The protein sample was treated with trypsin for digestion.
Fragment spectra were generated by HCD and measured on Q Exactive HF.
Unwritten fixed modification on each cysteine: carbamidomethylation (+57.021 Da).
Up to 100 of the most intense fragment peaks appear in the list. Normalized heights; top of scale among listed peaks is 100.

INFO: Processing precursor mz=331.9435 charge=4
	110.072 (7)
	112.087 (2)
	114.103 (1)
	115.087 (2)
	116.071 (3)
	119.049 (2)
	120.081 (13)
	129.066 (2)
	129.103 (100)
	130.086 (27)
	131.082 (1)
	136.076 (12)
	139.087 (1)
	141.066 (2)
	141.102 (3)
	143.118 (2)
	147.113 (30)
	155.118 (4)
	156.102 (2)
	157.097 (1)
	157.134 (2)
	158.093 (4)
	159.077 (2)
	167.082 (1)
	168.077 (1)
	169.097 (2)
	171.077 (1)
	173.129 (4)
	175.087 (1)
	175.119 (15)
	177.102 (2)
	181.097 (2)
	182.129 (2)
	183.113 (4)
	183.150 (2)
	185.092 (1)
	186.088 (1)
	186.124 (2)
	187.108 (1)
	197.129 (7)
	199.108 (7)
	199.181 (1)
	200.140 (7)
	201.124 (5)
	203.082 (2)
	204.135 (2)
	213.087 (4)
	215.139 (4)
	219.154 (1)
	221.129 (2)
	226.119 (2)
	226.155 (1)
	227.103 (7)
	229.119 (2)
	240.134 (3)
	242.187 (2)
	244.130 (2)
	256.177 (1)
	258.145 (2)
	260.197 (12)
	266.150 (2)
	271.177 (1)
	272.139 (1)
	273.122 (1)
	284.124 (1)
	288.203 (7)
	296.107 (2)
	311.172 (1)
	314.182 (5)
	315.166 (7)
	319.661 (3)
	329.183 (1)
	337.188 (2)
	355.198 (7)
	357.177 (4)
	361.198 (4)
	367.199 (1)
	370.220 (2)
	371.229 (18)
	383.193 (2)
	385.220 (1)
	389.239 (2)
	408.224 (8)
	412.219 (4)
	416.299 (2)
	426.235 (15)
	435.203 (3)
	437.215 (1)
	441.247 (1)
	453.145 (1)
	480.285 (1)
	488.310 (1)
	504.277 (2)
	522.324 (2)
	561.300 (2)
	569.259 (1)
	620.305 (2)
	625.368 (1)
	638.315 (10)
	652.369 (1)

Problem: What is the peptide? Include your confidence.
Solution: AKPEKAPDVELK (99%)

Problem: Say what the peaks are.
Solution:
147.113  y1
260.197  y2
389.239  y3
488.310  y4
314.182  y11(4+)
200.140  b2
426.235  b4
625.368  b6
129.103  y1-H2O
130.086  y1-NH3
242.187  y2-H2O
371.229  y3-H2O
182.129  b2-H2O
183.113  b2-NH3
408.224  b4-H2O
284.124  int(APD)
311.172  int(EKA-H2O)
329.183  int(EKA)
337.188  int(KPE-H2O)
355.198  int(KPE)
383.193  int(APDV)
412.219  int(KAPD)
638.315  int(PEKAPD)